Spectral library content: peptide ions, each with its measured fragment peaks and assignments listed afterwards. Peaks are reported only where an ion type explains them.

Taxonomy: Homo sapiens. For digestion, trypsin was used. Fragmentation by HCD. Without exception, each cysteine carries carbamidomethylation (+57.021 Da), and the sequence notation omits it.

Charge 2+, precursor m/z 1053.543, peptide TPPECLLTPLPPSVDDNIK
```
peak 129.10 I=10 y1-H2O
peak 147.11 I=11 y1
peak 171.11 I=29 a2
peak 199.11 I=15 b2
peak 227.10 I=5 PE internal
peak 324.16 I=14 PPE internal
peak 374.24 I=11 y3
peak 425.20 I=6 b4
peak 471.26 I=14 y4-H2O
peak 484.19 I=10 PPEC internal
peak 489.27 I=23 y4
peak 597.27 I=13 PPECL internal
peak 604.30 I=5 y5
peak 611.27 I=5 PPSVDD internal
peak 613.30 I=6 PECLL internal
peak 680.31 I=6 b6-H2O
peak 698.32 I=17 b6
peak 710.35 I=19 PPECLL internal
peak 783.41 I=4 a7
peak 793.39 I=23 b7-H2O
peak 811.41 I=24 b7
peak 887.44 I=11 y8
peak 894.44 I=16 b8-H2O
peak 912.45 I=13 b8
peak 966.49 I=12 y9-H2O
peak 967.48 I=5 y9-NH3
peak 984.50 I=100 y9
peak 1003.02 I=18 y18^2
peak 1104.57 I=5 b10-H2O
peak 1122.58 I=9 b10
peak 1194.64 I=56 y11
peak 1295.69 I=28 y12
peak 1408.77 I=11 y13
peak 1907.98 I=5 y17
```
Est. probability: 99%

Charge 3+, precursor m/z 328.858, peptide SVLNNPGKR
```
peak 159.11 I=100 a2
peak 175.12 I=10 y1
peak 187.11 I=17 b2
peak 228.13 I=20 LN internal
peak 229.09 I=3 NN internal
peak 229.15 I=5 y4^2
peak 303.21 I=4 y2
peak 343.19 I=20 y6^2
peak 391.22 I=7 y7-NH3^2
peak 399.73 I=41 y7^2
peak 457.29 I=55 y4
peak 554.30 I=7 y5-NH3
peak 571.33 I=39 y5
peak 668.35 I=8 y6-NH3
peak 685.38 I=21 y6
```
Est. probability: 99%